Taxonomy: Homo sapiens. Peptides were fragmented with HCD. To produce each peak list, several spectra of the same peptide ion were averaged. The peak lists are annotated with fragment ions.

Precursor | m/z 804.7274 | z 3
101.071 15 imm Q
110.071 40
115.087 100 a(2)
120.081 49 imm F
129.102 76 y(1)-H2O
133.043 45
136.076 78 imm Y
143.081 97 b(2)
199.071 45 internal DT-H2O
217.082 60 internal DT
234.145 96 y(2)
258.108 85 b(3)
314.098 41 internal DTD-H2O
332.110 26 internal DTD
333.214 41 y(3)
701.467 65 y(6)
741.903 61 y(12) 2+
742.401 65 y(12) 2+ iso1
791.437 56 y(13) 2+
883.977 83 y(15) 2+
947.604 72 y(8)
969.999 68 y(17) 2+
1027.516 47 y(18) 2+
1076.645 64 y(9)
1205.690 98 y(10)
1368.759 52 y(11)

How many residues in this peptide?
Residue count: 22.

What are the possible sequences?
AADTDGDGQVNYEEFVRVLVSK
Estimated probability: 99%